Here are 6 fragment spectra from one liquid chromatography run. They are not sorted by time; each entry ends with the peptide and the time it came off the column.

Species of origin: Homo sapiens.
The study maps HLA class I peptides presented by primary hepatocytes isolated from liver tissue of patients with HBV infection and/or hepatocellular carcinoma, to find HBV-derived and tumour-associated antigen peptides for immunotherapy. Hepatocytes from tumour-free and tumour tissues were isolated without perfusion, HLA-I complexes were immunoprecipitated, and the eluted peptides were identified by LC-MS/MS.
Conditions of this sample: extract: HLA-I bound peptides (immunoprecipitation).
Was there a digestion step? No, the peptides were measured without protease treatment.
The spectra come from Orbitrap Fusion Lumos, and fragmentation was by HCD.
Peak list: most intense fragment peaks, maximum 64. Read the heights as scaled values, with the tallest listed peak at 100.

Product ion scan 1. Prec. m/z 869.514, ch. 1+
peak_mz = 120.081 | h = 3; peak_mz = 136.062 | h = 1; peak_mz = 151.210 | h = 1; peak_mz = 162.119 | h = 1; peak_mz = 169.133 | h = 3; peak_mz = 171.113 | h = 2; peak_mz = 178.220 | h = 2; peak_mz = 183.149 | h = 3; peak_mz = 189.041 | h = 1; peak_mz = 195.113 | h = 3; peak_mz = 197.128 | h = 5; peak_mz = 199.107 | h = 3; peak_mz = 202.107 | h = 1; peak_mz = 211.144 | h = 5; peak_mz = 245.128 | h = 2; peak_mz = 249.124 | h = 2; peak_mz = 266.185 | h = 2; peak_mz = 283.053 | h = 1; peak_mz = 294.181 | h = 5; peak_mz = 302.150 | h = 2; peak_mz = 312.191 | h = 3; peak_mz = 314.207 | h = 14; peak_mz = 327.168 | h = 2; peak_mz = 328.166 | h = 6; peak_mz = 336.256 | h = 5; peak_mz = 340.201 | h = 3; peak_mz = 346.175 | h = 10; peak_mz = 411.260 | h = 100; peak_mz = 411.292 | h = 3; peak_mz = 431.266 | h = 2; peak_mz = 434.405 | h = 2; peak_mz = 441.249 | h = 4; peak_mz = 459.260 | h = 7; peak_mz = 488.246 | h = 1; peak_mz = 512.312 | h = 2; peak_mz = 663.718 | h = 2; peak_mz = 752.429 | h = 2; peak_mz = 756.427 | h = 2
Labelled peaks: {"imm. F": 120.081, "int. PV-CO": 169.133, "int. TP-CO": 171.113, "a2": 183.149, "int. PP": 195.113, "int. PV": 197.128, "int. TP": 199.107, "b2": 211.144, "int. PF": 245.128, "int. FT": 249.124, "int. PPV": 294.181, "y3": 314.207, "int. PFT-H2O": 328.166, "int. PFT": 346.175, "y4": 411.260, "a4": 431.266, "b4-H2O": 441.249, "b4": 459.260, "y5": 512.312, "b7": 752.429, "y7": 756.427}
Candidates:
* LPFTPPVV: high
Eluted at 85.4 min

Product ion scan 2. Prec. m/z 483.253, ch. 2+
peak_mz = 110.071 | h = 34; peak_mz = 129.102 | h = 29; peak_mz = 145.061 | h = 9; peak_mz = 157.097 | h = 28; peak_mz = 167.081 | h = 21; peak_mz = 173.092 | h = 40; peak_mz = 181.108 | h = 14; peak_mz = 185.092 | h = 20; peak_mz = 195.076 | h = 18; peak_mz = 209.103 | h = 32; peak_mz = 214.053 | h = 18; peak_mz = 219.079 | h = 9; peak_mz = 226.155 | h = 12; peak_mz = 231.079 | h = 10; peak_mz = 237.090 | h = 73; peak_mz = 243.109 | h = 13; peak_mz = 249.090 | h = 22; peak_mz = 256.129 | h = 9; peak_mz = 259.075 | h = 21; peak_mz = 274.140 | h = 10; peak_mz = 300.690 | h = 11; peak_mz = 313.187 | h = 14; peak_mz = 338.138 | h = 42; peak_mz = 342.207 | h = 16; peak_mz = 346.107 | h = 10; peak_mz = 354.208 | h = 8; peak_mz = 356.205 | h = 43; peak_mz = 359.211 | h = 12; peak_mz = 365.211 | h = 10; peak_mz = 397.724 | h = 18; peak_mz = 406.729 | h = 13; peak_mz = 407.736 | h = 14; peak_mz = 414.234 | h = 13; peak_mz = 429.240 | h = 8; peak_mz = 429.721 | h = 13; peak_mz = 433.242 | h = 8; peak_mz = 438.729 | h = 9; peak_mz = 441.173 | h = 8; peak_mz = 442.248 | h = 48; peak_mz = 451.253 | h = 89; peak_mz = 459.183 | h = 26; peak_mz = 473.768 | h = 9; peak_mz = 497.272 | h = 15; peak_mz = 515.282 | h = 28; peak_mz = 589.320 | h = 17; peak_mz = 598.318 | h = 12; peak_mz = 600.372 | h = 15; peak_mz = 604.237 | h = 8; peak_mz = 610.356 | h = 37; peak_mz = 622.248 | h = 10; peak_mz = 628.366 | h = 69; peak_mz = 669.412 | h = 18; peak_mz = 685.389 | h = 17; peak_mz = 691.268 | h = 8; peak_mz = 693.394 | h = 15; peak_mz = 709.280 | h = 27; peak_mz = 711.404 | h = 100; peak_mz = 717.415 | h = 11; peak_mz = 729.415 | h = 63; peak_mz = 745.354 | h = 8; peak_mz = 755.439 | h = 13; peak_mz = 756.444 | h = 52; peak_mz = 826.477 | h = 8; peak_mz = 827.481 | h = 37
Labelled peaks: {"a2": 157.097, "b2-H2O": 167.081, "y2-CH4SO": 173.092, "b2": 185.092, "y2-H2O": 219.079, "int. PK": 226.155, "int. TM(ox)-H2O": 231.079, "y2": 237.090, "int. TM(ox)": 249.090, "y3-CH4SO": 274.140, "b3": 313.187, "y3": 338.138, "b7-H2O^2": 356.205, "b7^2": 365.211, "b4": 414.234, "b8-H2O^2": 429.721, "b8^2": 438.729, "precursor-CH4SO^2": 451.253, "b5-H2O": 497.272, "b5": 515.282, "y6-CH4SO": 589.320, "a6": 600.372, "b6-H2O": 610.356, "b6": 628.366, "b7-H2O": 711.404, "y7-CH4SO": 717.415, "b7": 729.415}
Candidates:
* SPKTTITM(ox)A: high
Eluted at 29.6 min

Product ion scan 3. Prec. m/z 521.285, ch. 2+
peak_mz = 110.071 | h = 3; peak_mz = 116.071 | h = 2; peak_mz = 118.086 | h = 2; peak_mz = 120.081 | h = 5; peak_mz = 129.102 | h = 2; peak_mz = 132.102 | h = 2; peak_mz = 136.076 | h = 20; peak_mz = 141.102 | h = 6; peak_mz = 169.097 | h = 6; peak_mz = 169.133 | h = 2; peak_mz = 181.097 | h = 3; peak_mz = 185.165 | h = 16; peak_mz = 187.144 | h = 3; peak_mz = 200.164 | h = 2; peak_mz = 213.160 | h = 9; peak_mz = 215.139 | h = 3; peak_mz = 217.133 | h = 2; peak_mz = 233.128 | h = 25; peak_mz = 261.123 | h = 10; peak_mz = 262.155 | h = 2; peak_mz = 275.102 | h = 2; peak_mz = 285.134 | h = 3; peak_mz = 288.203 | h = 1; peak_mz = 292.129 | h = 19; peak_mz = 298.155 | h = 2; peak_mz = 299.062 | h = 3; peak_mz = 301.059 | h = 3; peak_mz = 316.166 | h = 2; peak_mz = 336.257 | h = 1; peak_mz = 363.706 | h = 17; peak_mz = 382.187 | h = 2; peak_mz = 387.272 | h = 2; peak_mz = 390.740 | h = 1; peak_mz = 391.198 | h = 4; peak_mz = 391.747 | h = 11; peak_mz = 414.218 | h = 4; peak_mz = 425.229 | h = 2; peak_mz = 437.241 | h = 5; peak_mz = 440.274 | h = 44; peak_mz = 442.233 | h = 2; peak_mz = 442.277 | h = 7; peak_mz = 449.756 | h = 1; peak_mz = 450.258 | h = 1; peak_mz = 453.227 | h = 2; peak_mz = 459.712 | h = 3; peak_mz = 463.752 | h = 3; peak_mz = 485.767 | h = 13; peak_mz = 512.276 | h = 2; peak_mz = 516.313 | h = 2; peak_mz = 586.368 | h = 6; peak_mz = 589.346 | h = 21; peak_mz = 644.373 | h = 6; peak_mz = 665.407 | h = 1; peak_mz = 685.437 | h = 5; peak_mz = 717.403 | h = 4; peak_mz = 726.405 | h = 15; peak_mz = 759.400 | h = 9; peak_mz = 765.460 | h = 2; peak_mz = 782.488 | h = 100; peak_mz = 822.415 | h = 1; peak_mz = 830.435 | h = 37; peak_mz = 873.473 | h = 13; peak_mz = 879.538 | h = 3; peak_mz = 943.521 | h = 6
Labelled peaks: {"imm. H": 110.071, "y1": 116.071, "imm. F": 120.081, "a2": 141.102, "b2": 169.097, "y2": 215.139, "b3-H2O": 298.155, "b3": 316.166, "y6^2": 363.706, "int. PFH": 382.187, "b7^2": 414.218, "a4": 425.229, "y7^2": 437.241, "y4": 442.277, "b4": 453.227, "b8^2": 463.752, "y8^2": 485.767, "precursor-H2O^2": 512.276, "y5": 589.346, "y6": 726.405, "y7": 873.473}
Candidates:
* APFHFARVP: high
Eluted at 55.2 min

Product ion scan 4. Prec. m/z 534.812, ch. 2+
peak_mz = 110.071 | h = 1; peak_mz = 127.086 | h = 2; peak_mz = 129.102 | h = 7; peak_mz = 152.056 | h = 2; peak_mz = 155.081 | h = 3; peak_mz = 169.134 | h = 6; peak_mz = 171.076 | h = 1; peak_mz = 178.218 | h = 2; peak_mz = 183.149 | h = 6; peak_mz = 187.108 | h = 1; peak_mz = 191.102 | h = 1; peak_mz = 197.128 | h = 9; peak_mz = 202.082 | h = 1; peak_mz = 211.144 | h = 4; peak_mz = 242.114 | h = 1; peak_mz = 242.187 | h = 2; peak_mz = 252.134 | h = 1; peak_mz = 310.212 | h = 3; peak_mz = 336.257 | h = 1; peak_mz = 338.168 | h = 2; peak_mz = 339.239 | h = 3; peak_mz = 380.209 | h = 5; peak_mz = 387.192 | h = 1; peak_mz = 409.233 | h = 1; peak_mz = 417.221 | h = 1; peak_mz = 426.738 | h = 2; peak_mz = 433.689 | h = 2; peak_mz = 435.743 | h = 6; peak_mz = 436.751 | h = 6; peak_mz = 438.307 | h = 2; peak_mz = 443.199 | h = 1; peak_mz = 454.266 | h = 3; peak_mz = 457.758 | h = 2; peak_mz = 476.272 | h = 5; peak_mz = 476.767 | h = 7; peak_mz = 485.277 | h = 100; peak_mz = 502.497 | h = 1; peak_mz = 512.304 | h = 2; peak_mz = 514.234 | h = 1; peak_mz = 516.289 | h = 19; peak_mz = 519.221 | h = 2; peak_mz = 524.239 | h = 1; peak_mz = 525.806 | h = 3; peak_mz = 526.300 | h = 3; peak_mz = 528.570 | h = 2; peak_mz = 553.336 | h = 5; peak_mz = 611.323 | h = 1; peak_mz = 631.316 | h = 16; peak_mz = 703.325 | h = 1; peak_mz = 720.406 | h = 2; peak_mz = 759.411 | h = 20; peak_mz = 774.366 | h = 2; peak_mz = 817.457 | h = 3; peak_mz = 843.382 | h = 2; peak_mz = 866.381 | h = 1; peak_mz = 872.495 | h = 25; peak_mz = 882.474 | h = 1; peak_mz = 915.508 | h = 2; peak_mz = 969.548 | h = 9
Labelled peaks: {"a2": 169.134, "b2": 197.128, "b4-NH3^2": 211.144, "int. LK": 242.187, "b3": 310.212, "int. PLK": 339.239, "y6^2": 380.209, "y7^2": 436.751, "b4": 438.307, "int. PLKD": 454.266, "b8^2": 476.272, "y8-NH3^2": 476.767, "y8^2": 485.277, "int. DQRN": 514.234, "y4": 516.289, "precursor-H2O^2": 525.806, "precursor-NH3^2": 526.300, "b5": 553.336, "y5": 631.316, "y6": 759.411, "y7": 872.495, "y8": 969.548}
Candidates:
* VPLKDQRNV: high
Eluted at 27.9 min

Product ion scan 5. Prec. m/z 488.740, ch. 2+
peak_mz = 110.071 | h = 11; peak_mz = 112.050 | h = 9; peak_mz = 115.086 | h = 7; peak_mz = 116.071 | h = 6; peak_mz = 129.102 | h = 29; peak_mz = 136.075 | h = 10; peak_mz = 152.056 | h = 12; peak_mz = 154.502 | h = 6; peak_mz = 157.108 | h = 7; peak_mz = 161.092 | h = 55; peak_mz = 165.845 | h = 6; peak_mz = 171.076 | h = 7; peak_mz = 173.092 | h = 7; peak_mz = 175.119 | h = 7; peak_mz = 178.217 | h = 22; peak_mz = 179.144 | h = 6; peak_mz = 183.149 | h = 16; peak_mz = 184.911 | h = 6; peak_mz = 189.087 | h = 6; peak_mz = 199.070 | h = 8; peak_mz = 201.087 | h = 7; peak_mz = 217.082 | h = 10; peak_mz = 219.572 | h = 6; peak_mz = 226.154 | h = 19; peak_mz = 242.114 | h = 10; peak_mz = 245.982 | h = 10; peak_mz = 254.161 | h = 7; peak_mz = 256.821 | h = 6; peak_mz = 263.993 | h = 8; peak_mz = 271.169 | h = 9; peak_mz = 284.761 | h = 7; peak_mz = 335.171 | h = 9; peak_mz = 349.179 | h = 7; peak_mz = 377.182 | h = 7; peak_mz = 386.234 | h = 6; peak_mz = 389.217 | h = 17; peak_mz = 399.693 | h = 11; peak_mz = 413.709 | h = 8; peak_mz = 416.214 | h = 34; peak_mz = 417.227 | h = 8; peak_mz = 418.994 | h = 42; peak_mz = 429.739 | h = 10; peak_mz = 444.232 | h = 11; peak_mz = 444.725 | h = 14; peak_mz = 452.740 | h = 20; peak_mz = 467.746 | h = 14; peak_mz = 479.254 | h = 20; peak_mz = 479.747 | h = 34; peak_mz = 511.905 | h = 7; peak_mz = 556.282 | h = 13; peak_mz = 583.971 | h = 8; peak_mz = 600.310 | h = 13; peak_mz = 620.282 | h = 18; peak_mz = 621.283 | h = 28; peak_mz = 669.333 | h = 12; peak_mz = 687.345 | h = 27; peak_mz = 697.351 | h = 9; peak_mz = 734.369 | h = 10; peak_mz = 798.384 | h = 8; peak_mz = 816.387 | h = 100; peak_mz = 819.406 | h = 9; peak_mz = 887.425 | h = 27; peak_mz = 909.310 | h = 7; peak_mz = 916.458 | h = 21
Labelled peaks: {"imm. Y": 136.075, "y2": 161.092, "b2": 226.154, "b6-H2O^2": 335.171, "b3": 389.217, "b7-H2O^2": 399.693, "b5": 600.310, "b6-H2O": 669.333, "b6": 687.345, "b7-H2O": 798.384, "b7": 816.387, "b8": 887.425}
Candidates:
* KPYPNSEAA: high
Eluted at 25.5 min

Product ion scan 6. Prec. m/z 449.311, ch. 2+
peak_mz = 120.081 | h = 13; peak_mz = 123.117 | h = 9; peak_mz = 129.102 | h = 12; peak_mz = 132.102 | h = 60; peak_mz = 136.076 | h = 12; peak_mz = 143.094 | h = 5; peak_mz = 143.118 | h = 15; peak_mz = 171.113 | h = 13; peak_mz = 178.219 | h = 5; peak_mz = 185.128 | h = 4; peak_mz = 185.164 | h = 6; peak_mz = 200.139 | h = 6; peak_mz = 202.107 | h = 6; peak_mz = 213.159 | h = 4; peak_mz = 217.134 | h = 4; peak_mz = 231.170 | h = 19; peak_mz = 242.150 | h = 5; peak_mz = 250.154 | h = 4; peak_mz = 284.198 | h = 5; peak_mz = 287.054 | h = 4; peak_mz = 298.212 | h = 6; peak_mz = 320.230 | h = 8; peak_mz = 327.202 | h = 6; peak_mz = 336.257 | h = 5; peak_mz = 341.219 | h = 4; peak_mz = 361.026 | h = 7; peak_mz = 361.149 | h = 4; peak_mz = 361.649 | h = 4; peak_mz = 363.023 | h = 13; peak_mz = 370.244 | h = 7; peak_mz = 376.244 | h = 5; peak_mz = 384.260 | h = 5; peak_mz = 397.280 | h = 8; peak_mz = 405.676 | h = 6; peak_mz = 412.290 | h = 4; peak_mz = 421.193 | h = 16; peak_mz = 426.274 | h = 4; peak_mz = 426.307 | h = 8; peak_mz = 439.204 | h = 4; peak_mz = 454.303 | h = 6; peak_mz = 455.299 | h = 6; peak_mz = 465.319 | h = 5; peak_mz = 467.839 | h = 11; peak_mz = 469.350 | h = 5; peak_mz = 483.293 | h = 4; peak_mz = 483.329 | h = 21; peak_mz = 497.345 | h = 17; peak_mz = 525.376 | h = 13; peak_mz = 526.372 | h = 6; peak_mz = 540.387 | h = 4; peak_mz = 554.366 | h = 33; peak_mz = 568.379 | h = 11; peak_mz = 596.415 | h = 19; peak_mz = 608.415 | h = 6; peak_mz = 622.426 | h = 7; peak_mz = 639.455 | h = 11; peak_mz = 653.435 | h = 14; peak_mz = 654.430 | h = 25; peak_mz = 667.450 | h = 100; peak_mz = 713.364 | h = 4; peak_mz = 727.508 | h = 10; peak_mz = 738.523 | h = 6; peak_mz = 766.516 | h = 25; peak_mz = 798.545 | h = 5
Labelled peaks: {"y1": 132.102, "a2": 143.118, "b2": 171.113, "int. IA": 185.128, "int. AK": 200.139, "y2-H2O": 213.159, "y2": 231.170, "b3": 242.150, "int. ALV": 284.198, "int. IAL": 298.212, "b4": 370.244, "int. AAKI": 384.260, "y4-H2O": 397.280, "int. KIAL": 426.307, "b5-H2O": 465.319, "b5": 483.329, "a6": 526.372, "b6": 554.366, "a7": 639.455, "b7": 667.450, "y7": 727.508, "a8": 738.523, "b8": 766.516, "y8": 798.545}
Candidates:
* VAAKIALVI: high
Eluted at 71.6 min